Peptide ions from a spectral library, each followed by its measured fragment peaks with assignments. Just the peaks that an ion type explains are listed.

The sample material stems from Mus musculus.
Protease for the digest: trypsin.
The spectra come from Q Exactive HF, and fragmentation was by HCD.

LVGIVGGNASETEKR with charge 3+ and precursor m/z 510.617
<158.0925, 226> <y1-NH3> | <175.1192, 1000> <y1> | <185.1651, 882> <a2> | <270.1812, 290> <b3>
<303.2139, 242> <y2> | <533.3045, 220> <y4> | <749.3793, 290> <y6> | <820.4153, 189> <y7>
<1048.5028, 542> <y10>
Confidence: secure

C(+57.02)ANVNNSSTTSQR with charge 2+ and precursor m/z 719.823
<133.0432, 370> <a1> | <175.1194, 364> <y1> | <186.1243, 181> <int NV-CO> | <204.0804, 574> <a2>
<214.1188, 113> <int NV> | <232.0751, 584> <b2> | <286.1514, 98> <y2-NH3> | <329.0919, 102> <b3-NH3>
<346.1181, 1000> <b3> | <390.2102, 109> <y3> | <445.1872, 112> <b4> | <491.2567, 152> <y4>
<592.3060, 174> <y5> | <679.3383, 167> <y6> | <766.3695, 316> <y7> | <880.4145, 366> <y8>
<977.4348, 220> <y9-NH3> | <994.4576, 937> <y9> | <1093.5244, 268> <y10> | <1207.5662, 268> <y11>
Confidence: secure

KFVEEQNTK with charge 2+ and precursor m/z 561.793
<120.0811, 78> <F immonium> | <129.1026, 1000> <y1-H2O> | <130.0866, 175> <y1-NH3> | <147.1130, 260> <y1>
<248.1609, 55> <y2> | <308.1611, 64> <b5-H2O²⁺> | <362.2033, 58> <y3> | <619.3043, 81> <y5>
<847.4162, 96> <y7> | <994.4849, 61> <y8>
Confidence: secure

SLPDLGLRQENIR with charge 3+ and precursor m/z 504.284
<158.0925, 102> <y1-NH3> | <173.1287, 1000> <a2> | <175.1191, 412> <y1> | <185.0923, 184> <int PD-CO>
<200.1395, 85> <int NI-CO> | <201.1236, 228> <b2> | <213.0871, 273> <int PD> | <228.1345, 122> <int NI>
<288.2034, 76> <y2> | <402.2462, 90> <y3> | <549.8234, 667> <y9²⁺> | <607.3363, 208> <y10²⁺>
<655.8627, 243> <y11²⁺> | <659.3484, 84> <y5> | <968.5287, 126> <y8-NH3>
Confidence: secure